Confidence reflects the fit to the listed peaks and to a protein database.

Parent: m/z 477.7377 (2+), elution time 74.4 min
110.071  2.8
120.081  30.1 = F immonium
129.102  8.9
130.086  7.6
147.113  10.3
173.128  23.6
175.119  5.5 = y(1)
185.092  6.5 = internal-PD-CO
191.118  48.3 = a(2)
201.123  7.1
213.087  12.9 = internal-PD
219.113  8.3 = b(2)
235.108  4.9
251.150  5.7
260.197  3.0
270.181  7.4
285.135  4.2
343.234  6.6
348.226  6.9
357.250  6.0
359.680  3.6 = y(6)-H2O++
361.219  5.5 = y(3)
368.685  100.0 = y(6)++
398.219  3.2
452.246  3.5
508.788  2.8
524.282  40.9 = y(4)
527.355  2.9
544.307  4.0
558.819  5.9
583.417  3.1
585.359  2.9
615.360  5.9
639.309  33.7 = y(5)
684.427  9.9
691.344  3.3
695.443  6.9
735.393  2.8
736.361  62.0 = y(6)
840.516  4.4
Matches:
* AFPDYSVR [firm, 99%]
Calculated monoisotopic mass: 953.4607 Da
Precursor error: +0.2 ppm
Matched intensity: 68%
Cleavages seen: 5 of 7
Measured neutral mass: 953.461 Da
Stretches of unproven order: A1-F2, S6-V7
Looks chimeric with: TVLHFHPAIAPVK, 3+, precursor 477.28. Ions: 147.113 y(1); 201.123 b(2); 343.234 y(3); 527.355 y(5); 695.443 y(7); 735.393 b(6)

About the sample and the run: Experimental condition: material: cell lysate; treatment: vehicle (DMSO); time: 4 h. Proteins were cut into peptides with trypsin. The mass spectrometer was Orbitrap Fusion.